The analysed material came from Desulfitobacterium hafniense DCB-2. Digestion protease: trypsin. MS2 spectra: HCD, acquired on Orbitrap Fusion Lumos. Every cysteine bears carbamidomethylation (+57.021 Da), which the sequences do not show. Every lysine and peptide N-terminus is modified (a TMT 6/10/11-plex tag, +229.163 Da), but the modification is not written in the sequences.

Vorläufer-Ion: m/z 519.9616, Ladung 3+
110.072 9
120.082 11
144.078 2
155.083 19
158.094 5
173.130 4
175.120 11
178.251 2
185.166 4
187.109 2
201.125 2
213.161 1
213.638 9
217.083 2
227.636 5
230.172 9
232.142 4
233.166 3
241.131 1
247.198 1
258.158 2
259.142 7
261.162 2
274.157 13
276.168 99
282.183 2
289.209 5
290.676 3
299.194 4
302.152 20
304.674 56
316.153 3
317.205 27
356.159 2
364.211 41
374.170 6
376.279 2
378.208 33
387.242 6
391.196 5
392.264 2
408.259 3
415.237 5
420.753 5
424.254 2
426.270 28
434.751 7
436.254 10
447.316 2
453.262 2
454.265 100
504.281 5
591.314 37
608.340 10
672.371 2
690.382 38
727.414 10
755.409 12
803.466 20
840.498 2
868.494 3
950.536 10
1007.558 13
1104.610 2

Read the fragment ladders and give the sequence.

The precursor ion (m/z 519.9616, charge 3+) has a neutral mass of 1556.863 Da.

y ladder (C-terminus first), start = water + proton (19.018):
y1 175.120: +156.102 = R
y2 276.168: +101.048 = T
y3 391.196: +115.028 = D
y4 504.281: +113.085 = L/I
y5 591.314: +87.033 = S
y6 690.382: +99.068 = V
y7 803.466: +113.084 = L/I
y8 950.536: +147.070 = F
y9 1007.558: +57.022 = G
y10 1104.610: +97.052 = P
The last y ion falls 453.26 short of MH+, which corresponds to a gap that could be H + S, after taking off the terminal +229.16

b-ion series, N-terminus onward, starting at 1.007 (a proton):
b1 317.205: +316.198 = S with the terminal +229.16
b2 454.265: +137.060 = H
b4 608.340: +154.075 = a gap that could be G + P
b5 755.409: +147.069 = F
b6 868.494: +113.085 = L/I

Record: peptide SHPGFLVSIDTR, matched; mass 1556.851 Da, calculated. These steps cannot tell L from I.

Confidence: firm, 99%
Peak labels: 110.072 H immonium, 120.082 F immonium, 155.083 internal PG, 158.094 y1-NH3, 173.130 internal SI-CO, 175.120 y1, 185.166 internal LV-CO, 187.109 internal VS, 201.125 internal SI, 213.161 internal LV, 217.083 internal DT, 227.636 b2++, 230.172 intact tag, 233.166 internal FL-CO, 258.158 y2-H2O, 259.142 y2-NH3, 261.162 internal FL, 276.168 y2, 289.209 a1, 302.152 internal PGF, 304.674 b4++, 316.153 internal SID, 317.205 b1, 374.170 y3-NH3, 378.208 b5++, 391.196 y3, 415.237 internal PGFL, 426.270 a2, 434.751 b6++, 436.254 b2-H2O, 454.265 b2, 504.281 y4, 591.314 y5, 608.340 b4, 672.371 y6-H2O, 690.382 y6, 727.414 a5, 755.409 b5, 803.466 y7, 840.498 a6, 868.494 b6, 950.536 y8, 1007.558 y9, 1104.610 y10